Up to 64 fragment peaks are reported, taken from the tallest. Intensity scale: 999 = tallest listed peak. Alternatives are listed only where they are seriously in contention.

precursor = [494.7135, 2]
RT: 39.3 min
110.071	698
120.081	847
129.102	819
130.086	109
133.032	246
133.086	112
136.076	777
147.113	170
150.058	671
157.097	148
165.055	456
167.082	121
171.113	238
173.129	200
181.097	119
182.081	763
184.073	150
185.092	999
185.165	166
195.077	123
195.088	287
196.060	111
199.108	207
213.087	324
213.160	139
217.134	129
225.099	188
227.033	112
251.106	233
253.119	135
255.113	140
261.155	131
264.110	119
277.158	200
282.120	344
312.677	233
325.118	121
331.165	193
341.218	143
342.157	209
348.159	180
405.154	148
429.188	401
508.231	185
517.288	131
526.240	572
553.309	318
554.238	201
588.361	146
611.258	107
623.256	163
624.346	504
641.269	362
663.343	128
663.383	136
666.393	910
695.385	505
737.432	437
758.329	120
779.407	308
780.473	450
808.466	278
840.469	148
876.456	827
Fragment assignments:
imm. H: 110.071
imm. F: 120.081
y1: 150.058
a2: 185.092
b2-H2O: 195.077
b2: 213.087
y2: 251.106
internal GHS-H2O: 264.110
internal GHS: 282.120
internal FGH: 342.157
y3: 348.159
internal FGHS: 429.188
a5: 526.240
b5: 554.238
y6-H2O: 611.258
b6-H2O: 623.256
b6: 641.269
y7-H2O: 758.329
Proposed sequence: DPFGHSPTM [99%]
Modifications: none
Calculated mass: 987.4120 Da
Precursor mass error: +0.4 ppm
Cleavages seen: 5 of 8
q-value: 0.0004
From protein: Alpha-mannosidase 2 (MAN2A1, Q16706)
Residues: 289-297
Protein's organism: Homo sapiens
Precursor neutral mass: 987.412 Da

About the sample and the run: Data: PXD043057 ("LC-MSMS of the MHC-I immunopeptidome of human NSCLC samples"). Sample source (organism): Homo sapiens. Recorded for this sample: material: lung tumor tissue; clinical group: non-small cell lung carcinoma; extract: MHC class I immunoprecipitation (W6/32), eluted peptides. Digestion protocol: none (no protease). Instrument of acquisition: orbitrap.